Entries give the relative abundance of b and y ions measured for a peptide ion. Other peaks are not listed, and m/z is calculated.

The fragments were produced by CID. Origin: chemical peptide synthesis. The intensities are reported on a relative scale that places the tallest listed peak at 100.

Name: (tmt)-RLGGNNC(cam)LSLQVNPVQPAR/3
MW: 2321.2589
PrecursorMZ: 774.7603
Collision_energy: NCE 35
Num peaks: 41
334.198 3 y6^2
343.209 13 y3
386.271 2 b1
391.219 2 y7^2
421.246 2 b6^2
471.267 8 y4
499.355 1 b2
501.261 11 b7^2
504.783 1 y9^2
557.803 14 b8^2
561.325 1 y10^2
570.336 4 y5
601.319 34 b9^2
657.861 29 b10^2
667.389 57 y6
721.890 100 b11^2
727.441 5 b5
741.398 5 y13^2
781.432 33 y7
828.446 43 b13^2
841.484 2 b6
855.441 1 y15^2
876.972 4 b14^2
880.500 31 y8
912.463 4 y17^2
926.507 8 b15^2
969.005 1 y18^2
990.536 38 b16^2
1001.515 2 b7
1008.559 18 y9
1039.062 2 b17^2
1074.581 9 b18^2
1114.599 4 b8
1121.643 8 y10
1201.631 4 b9
1208.675 9 y11
1314.715 6 b10
1321.759 2 y12
1442.774 3 b11
1541.842 3 b12
1655.885 3 b13

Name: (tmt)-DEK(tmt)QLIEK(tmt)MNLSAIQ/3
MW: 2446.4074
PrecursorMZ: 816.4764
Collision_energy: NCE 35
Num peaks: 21
260.160 4 y2
345.197 11 b1
416.252 4 b3^2
474.240 4 b2
480.282 11 b4^2
536.824 14 b5^2
593.366 18 b6^2
645.357 7 y6
657.887 11 b7^2
836.516 14 b8^2
902.036 11 b9^2
959.556 36 b4
987.595 11 y13^2
1015.600 50 b11^2
1052.116 14 y14^2
1059.116 36 b12^2
1072.640 11 b5
1094.634 93 b13^2
1133.655 7 y8
1151.176 100 b14^2
1262.698 7 y9

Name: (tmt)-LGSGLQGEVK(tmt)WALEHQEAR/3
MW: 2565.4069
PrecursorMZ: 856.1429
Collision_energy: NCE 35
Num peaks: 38
246.156 6 y2
343.254 6 b1
375.199 2 y3
400.276 6 b2
487.308 6 b3
503.257 6 y4
544.329 9 b4
640.316 51 y5
657.413 17 b5
714.435 62 b10^2
748.912 28 y10^2
769.359 23 y6
785.472 19 b6
798.446 45 y11^2
807.474 28 b11^2
842.493 6 b7
842.993 51 b12^2
862.968 2 y12^2
882.443 21 y7
891.478 11 y13^2
899.535 15 b13^2
953.480 26 y8
955.508 6 y14^2
964.056 92 b14^2
971.536 32 b8
1012.050 4 y15^2
1032.586 15 b15^2
1040.561 19 y16^2
1070.604 11 b9
1084.077 13 y17^2
1096.615 13 b16^2
1112.587 77 y18^2
1139.559 32 y9
1161.136 100 b17^2
1196.655 43 b18^2
1427.862 2 b10
1496.817 4 y10
1595.885 2 y11

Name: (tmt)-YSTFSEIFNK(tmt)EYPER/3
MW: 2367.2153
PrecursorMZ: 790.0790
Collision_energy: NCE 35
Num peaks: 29
393.234 7 b1
401.214 11 y3
480.266 5 b2
525.793 3 y6^2
564.278 48 y4
581.313 5 b3
582.814 7 y7^2
656.348 9 y8^2
693.320 6 y5
712.890 40 y9^2
728.382 10 b4
777.412 6 y10^2
815.414 4 b5
820.928 8 y11^2
838.458 21 b10^2
894.462 18 y12^2
902.980 100 b11^2
944.456 26 b6
984.511 51 b12^2
988.502 31 y14^2
1033.038 1 b13^2
1050.578 2 y6
1057.540 8 b7
1097.559 71 b14^2
1164.621 3 y7
1204.609 5 b8
1311.689 4 y8
1318.652 2 b9
1424.774 3 y9

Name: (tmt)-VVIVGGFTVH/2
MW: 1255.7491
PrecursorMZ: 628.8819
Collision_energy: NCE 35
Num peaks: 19
255.145 19 y2
329.239 25 b1
356.193 15 y3
415.232 4 y8^2
428.307 22 b2
464.766 6 y9^2
503.261 15 y4
541.391 63 b3
560.283 9 y5
617.304 27 y6
640.460 69 b4
697.481 28 b5
716.373 15 y7
754.502 67 b6
829.457 13 y8
901.571 49 b7
928.525 24 y9
1002.619 91 b8
1101.687 100 b9

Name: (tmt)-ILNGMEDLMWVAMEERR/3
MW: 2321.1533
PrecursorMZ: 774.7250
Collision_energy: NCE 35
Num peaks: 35
230.635 15 y3^2
331.220 25 y2
343.254 18 b1
396.195 1 y6^2
445.729 4 y7^2
456.338 15 b2
460.263 9 y3
538.769 8 y8^2
570.381 11 b3
589.305 4 y4
604.289 9 y9^2
627.403 16 b4
660.831 67 y10^2
718.345 100 y11^2
720.346 10 y5
758.443 18 b5
782.866 2 y12^2
791.383 4 y6
848.386 5 y13^2
876.897 4 y14^2
887.486 16 b6
890.451 5 y7
933.918 21 y15^2
990.460 61 y16^2
1002.513 67 b7
1074.528 39 b16^2
1076.531 8 y8
1115.597 16 b8
1207.571 2 y9
1246.637 43 b9
1320.655 6 y10
1432.717 4 b10
1531.785 4 b11
1602.822 2 b12
1991.948 1 b15